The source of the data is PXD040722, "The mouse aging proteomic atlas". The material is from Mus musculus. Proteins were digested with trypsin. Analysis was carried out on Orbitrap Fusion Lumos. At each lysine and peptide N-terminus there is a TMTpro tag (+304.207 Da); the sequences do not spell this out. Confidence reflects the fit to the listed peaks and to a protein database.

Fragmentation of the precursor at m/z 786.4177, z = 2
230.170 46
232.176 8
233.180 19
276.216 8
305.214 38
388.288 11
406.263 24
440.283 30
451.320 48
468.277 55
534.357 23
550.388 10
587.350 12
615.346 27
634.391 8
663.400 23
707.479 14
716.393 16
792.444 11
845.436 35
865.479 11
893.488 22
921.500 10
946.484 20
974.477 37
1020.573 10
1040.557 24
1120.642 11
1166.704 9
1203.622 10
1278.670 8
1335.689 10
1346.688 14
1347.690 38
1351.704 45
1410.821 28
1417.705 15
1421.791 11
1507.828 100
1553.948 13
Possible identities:
- YFTEEM(+15.99)K: near certain, 99%
Modified residues: oxidation on M6
Molecular formula: C59[13C]14H112N10[15N]4O21S
Monoisotopic mass: 1570.8198 Da
Explained intensity: 46%
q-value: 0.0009
Protein match: Myomesin 2 (Myom2, Q14BI5)
Position in protein: 1255-1261
Organism: Mus musculus
Peak annotations: y1 = 451.320, b1 = 468.277, b2 = 615.346, b3 = 716.393, b4 = 845.436, b5 = 974.477, y2-CH4SO = 534.357, y3-CH4SO = 663.400, y4-CH4SO = 792.444, y5-CH4SO = 893.488, y6-CH4SO = 1040.557, a1 = 440.283, a2 = 587.350, a5 = 946.484, cleaved tag = 305.214